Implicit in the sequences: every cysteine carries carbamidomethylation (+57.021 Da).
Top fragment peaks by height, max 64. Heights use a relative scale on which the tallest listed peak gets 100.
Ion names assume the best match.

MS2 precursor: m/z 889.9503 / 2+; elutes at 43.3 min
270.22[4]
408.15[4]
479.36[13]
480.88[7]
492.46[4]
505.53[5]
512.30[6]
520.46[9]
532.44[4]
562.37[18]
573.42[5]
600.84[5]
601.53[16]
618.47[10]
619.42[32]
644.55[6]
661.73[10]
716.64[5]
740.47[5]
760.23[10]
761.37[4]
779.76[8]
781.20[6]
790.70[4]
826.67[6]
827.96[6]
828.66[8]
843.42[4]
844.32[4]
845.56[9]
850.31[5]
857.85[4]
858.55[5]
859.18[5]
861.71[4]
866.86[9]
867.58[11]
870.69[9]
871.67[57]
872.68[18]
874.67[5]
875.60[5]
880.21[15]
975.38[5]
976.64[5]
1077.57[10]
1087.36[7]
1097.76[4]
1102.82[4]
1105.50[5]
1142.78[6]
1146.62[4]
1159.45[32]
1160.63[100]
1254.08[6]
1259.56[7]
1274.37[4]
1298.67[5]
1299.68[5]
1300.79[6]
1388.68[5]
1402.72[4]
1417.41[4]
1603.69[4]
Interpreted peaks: 505.53 is y5 | 618.47 is y6 | 532.44 is y11++ | 1160.63 is y12 | 861.71 is y17++ | 520.46 is b5 | 619.42 is b6 | 716.64 is b7 | 1402.72 is b15 | 858.55 is y9-NH3 | 1142.78 is y12-H2O | 492.46 is a5 | 601.53 is b6-H2O or y6-NH3
Best match: GSDFLVPTSGQ(+0.98)ALGATTR
Chance of being right: 0.95
Close rivals: n/a
Elemental formula: C76H123N21O28 | Error: +0.8 ppm | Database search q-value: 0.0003 | Observed mass: 1777.886 Da | Order not fixed by the main ion series: S2-L5, T8-A12, G14-A15, T16-R18

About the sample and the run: This one is from Verticillium longisporum. Experimental condition: strain: Vl43; material: culture supernatant (exoproteome); medium: simulated xylem medium; time: 4 days in test medium after 4 days pre-culture. The protein sample was treated with trypsin for digestion. Measured on LTQ Orbitrap Velos (CID). Fragments were measured at unit resolution, so match them within 0.5 m/z.